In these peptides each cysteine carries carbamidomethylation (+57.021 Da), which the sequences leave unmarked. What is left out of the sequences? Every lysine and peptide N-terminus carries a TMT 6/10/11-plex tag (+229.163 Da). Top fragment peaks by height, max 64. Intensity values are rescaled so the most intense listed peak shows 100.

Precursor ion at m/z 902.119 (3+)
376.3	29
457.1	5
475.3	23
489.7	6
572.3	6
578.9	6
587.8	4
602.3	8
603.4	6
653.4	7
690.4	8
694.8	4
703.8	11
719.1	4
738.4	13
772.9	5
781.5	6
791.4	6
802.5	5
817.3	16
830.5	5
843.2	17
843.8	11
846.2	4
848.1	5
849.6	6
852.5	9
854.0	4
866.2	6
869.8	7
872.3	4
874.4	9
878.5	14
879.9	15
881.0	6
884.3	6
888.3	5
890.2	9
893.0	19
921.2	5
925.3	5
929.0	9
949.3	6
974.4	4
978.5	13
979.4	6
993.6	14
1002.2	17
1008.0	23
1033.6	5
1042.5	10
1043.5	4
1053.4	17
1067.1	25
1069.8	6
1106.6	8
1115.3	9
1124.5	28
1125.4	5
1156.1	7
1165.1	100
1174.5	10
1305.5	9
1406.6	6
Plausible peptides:
- DLNSQ[Deamidated]ADSLMTSSAFDTSQVK, low
- DLN[Deamidated]SQADSLMTSSAFDTSQVK, very low
The peaks do not settle the modification site.
From protein: Spectrin alpha chain, non-erythrocytic 1 (SPTAN1, Q13813) | Location: 1716-1736
What each peak is, assuming the first:
376.3	29 <y1>
457.1	5 <unassigned>
475.3	23 <y2>
489.7	6 <unassigned>
572.3	6 <b3>
578.9	6 <unassigned>
587.8	4 <unassigned>
602.3	8 <unassigned>
603.4	6 <unassigned>
653.4	7 <b10^2>
690.4	8 <y4>
694.8	4 <b11-18^2>
703.8	11 <b11^2>
719.1	4 <unassigned>
738.4	13 <b12-18^2>
772.9	5 <unassigned>
781.5	6 <unassigned>
791.4	6 <y5>
802.5	5 <unassigned>
817.3	16 <b14-18^2>
830.5	5 <unassigned>
843.2	17 <unassigned>
843.8	11 <unassigned>
846.2	4 <unassigned>
848.1	5 <unassigned>
849.6	6 <unassigned>
852.5	9 <unassigned>
854.0	4 <unassigned>
866.2	6 <unassigned>
869.8	7 <unassigned>
872.3	4 <unassigned>
874.4	9 <unassigned>
878.5	14 <unassigned>
879.9	15 <unassigned>
881.0	6 <unassigned>
884.3	6 <unassigned>
888.3	5 <unassigned>
890.2	9 <unassigned>
893.0	19 <unassigned>
921.2	5 <unassigned>
925.3	5 <unassigned>
929.0	9 <unassigned>
949.3	6 <unassigned>
974.4	4 <b7>
978.5	13 <unassigned>
979.4	6 <unassigned>
993.6	14 <unassigned>
1002.2	17 <unassigned>
1008.0	23 <b17^2>
1033.6	5 <unassigned>
1042.5	10 <b18-18^2>
1043.5	4 <unassigned>
1053.4	17 <y7>
1067.1	25 <y18^2>
1069.8	6 <unassigned>
1106.6	8 <unassigned>
1115.3	9 <unassigned>
1124.5	28 <y8>
1125.4	5 <y8 M+1>
1156.1	7 <b20-18^2>
1165.1	100 <b20^2>
1174.5	10 <b9>
1305.5	9 <b10>
1406.6	6 <b11>

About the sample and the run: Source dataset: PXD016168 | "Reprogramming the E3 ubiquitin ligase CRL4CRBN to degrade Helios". The sample was prepared from Homo sapiens. Sample details: run type: fraction series; strain: Jurkat; material: cells; health: T-cell acute lymphoblastic leukemia cell line; time: 4 hours; tmt channels: vehicle (DMSO) x3, ALV1 1 µM, ALV2 1 µM; fraction: 6. Proteolysis was carried out with trypsin. Fragmentation by CID; spectra measured on Orbitrap Fusion Lumos. Fragment masses are of low resolution, good to about 0.5 m/z.